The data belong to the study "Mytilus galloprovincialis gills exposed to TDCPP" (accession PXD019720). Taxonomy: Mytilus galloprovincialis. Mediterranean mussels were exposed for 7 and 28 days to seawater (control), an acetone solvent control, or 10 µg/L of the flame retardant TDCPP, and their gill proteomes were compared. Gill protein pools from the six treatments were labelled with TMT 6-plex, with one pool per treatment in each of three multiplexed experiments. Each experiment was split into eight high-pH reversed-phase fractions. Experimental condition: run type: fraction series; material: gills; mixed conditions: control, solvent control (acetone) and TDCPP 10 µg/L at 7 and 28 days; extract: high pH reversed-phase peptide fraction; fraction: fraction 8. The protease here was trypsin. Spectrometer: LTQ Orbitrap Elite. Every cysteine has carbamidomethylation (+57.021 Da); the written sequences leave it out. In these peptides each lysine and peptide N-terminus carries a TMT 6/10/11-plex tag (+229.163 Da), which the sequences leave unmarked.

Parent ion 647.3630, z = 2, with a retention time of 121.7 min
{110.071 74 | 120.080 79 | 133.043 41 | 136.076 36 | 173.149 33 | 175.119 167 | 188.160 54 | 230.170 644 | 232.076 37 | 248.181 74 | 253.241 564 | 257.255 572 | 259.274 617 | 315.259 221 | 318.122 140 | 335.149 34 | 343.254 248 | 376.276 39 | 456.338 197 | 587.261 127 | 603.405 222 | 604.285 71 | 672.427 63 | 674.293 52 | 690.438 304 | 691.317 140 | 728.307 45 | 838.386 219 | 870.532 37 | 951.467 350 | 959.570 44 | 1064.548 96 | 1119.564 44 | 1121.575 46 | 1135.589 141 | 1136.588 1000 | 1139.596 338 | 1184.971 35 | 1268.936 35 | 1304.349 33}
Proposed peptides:
1. ILFSPTACR - 99%
Elemental formula: C55[13C]4H97N14[15N]O15S | Intensity explained: 46% | Bond coverage: 6 of 8 | Protein: Receptor-interacting serine/threonine-protein kinase 1 (MGAL_10B040088, A0A8B6D6Q9) | Taxon: Mytilus galloprovincialis | Measured neutral mass: 1292.711 Da
Interpreted peaks: 120.080 -> Imm-F; 133.043 -> Imm-C(cam); 175.119 -> y1; 230.170 -> whole tag; 315.259 -> a1; 318.122 -> y2-NH3; 335.149 -> y2; 343.254 -> b1; 456.338 -> b2; 587.261 -> y5-NH3; 603.405 -> b3; 604.285 -> y5; 672.427 -> b4-H2O; 674.293 -> y6-NH3; 690.438 -> b4; 691.317 -> y6; 838.386 -> y7; 870.532 -> b6-H2O; 951.467 -> y8; 959.570 -> b7